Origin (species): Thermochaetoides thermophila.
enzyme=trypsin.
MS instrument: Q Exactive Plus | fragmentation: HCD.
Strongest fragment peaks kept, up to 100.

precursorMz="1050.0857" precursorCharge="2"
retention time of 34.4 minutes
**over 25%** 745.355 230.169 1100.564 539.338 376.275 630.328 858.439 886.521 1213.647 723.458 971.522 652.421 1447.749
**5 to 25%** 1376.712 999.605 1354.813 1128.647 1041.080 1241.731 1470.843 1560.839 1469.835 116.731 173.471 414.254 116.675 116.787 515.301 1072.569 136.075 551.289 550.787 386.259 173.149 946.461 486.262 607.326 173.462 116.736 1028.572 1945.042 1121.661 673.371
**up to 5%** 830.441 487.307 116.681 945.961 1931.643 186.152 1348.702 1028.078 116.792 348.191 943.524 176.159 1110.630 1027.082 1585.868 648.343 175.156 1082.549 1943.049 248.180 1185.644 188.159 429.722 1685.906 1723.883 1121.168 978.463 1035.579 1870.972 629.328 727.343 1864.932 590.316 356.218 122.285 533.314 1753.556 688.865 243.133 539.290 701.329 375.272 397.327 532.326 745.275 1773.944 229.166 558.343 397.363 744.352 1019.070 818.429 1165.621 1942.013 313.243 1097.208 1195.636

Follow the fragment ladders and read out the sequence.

The 2+ precursor ion, m/z 1050.0857, has neutral mass 2098.157 Da.

The y ions, taken from the C-terminus, build up from water plus a proton (19.018):
y1 376.275: +357.257 = K(+229.16)
y2 539.338: +163.063 = Y
y3 652.421: +113.083 = L/I
y4 723.458: +71.037 = A
y5 886.521: +163.063 = Y
y6 999.605: +113.084 = L/I
y7 1128.647: +129.042 = E
y8 1241.731: +113.084 = L/I
y9 1354.813: +113.082 = L/I
y10 1469.835: +115.022 = D
y12 1685.906: +216.071 = possibly D + T, or E + S
Between the last y ion and the whole peptide (MH+): 413.26 = possibly P + S, after taking off the terminal +229.16

b ladder, read from the N-terminal end, beginning with a proton (1.007):
b2 414.254: +413.247 = possibly P + S, after taking off the terminal +229.16
b3 515.301: +101.047 = T
b4 630.328: +115.027 = D
b5 745.355: +115.027 = D
b6 858.439: +113.084 = L/I
b7 971.522: +113.083 = L/I
b8 1100.564: +129.042 = E
b9 1213.647: +113.083 = L/I
b10 1376.712: +163.065 = Y
b11 1447.749: +71.037 = A
b12 1560.839: +113.090 = L/I
b13 1723.883: +163.044 = Y
Whole peptide (MH+, less water) minus the last b ion: 357.27 = K(+229.16)

These steps get as far as <413.247>TDDLLELYALYK(+229.16), leaving the gaps open. Each L may be isoleucine.

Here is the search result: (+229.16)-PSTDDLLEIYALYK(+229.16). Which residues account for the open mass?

(+229.16)-PS accounts for the 413.247 gap (calc. 413.248).
The peptide's calculated mass is 2098.160 Da.

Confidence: firm
Fragment matches:
745.355,b5
230.169,cleaved tag
1100.564,b8
539.338,y2
376.275,y1
630.328,b4
858.439,b6
886.521,y5
1213.647,b9
723.458,y4
971.522,b7
652.421,y3
1447.749,b11
1376.712,b10
999.605,y6
1354.813,y9
1128.647,y7
1041.080,parent-H2O(2+)
1241.731,y8
1470.843,y10 isotope
1560.839,b12
1469.835,y10
414.254,b2
515.301,b3
1072.569,a8
136.075,immonium Y
386.259,a2
830.441,a6
487.307,a3
348.191,internal IYA
943.524,a7
1110.630,y7-H2O
1082.549,b8-H2O
1685.906,y12
1723.883,b13
727.343,b5-H2O
356.218,internal LLE
243.133,internal LE
1195.636,b9-H2O